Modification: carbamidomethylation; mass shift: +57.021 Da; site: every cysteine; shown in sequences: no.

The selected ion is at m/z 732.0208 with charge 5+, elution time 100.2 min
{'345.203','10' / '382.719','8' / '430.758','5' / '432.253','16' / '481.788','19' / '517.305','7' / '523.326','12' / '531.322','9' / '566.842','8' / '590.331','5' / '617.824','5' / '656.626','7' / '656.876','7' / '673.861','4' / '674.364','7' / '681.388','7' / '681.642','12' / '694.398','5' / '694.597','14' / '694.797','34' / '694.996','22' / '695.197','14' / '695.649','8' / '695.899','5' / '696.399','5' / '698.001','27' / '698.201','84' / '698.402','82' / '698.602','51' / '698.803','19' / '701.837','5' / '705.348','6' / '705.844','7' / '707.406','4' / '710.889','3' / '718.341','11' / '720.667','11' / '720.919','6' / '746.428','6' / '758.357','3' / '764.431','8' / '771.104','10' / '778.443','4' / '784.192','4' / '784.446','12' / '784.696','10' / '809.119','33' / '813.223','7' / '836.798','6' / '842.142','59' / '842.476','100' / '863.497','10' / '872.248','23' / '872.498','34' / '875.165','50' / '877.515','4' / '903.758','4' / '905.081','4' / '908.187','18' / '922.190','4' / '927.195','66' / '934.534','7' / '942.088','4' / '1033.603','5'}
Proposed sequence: VAPAALPASVGVVVNNVQTVLNIARAVEQRFPVTR (0.60) / something unlisted (0.40)
Assigned peaks: b6 (523.326); y33^5 (698.001); y33^5 M+1 (698.201); y33^5 M+2 (698.402); y33^5 M+3 (698.602); y20+++ (771.104); b9 (778.443); y21+++ (809.119); y22+++ (842.142); y22+++ M+1 (842.476); y23+++ (875.165); b10 (877.515); y24+++ (908.187); y25+++ (927.195); b11 (934.534); b12 (1033.603)

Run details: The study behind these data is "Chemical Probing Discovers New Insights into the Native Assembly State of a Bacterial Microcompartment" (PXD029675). The sample derives from Salmonella enterica subsp. enterica serovar Typhimurium str. LT2. Recorded for this sample: strain: LT2; treatment: DSSO cross-linker. The digesting enzyme was trypsin. Setup: Orbitrap Fusion Lumos, CID.